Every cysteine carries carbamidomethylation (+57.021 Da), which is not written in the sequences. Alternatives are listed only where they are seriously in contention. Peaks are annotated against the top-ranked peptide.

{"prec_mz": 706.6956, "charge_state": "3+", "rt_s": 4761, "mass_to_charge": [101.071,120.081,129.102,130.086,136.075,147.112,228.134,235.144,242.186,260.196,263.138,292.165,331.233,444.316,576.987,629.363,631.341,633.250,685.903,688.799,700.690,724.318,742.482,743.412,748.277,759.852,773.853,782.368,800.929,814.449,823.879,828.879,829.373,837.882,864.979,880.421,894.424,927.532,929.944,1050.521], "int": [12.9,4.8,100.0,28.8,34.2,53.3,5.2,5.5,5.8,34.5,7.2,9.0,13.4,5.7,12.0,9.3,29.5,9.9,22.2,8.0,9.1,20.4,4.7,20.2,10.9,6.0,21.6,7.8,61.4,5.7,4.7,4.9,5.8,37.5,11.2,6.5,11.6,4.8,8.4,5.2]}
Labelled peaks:
129.10	y1-H2O
800.93	y14 2+
147.11	y1
837.88	b14 2+
260.20	y2
136.08	Imm-Y
631.34	y16 3+
130.09	y1-NH3
685.90	y12 2+
773.85	b13 2+
724.32	b12 2+
743.41	y13 2+
331.23	y3
101.07	Imm-Q
576.99	y15 3+
894.42	b15 2+
864.98	y15 2+
748.28	b6
633.25	b5
629.36	y11 2+
700.69	prec-H2O 3+
292.17	YK internal
929.94	b16 2+
688.80	b11 2+
829.37	b14-NH3 2+
242.19	y2-H2O
444.32	y4
228.13	VQ internal
828.88	b14-H2O 2+
742.48	y7
Candidates:
  [Gln->pyro-Glu]-QDYKDDITREEAVQLALK: 0.99
PTMs: cyclisation to pyroglutamate on the N-terminus
Bond coverage: 13 of 17
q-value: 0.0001
Protein match: Proteasome subunit alpha type (AXG93_3163s1050, A0A176VQG1)
Position in protein: 177-194
Species: Marchantia polymorpha

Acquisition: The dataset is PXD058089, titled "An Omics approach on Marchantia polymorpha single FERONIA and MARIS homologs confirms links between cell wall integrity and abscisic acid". The sample analysed here came from Marchantia polymorpha. Thalli with rhizoids ground, urea/DTT extraction, chloroform-methanol precipitation, trypsin digest; pooled library SCX StageTip fractionation; EASY-nLC 1200 C18 nanoLC, Q Exactive Plus, data-dependent Top15 HCD. Sample details: run type: fraction series; material: thallus with rhizoids; pooled conditions: Tak-1, Tak-2, Mpfer-1, Mpmri-1; extract: strong cation exchange fractionation; fraction: SCX fraction 7. Proteolysis: trypsin. Fragmentation: HCD; instrument: Q Exactive Plus.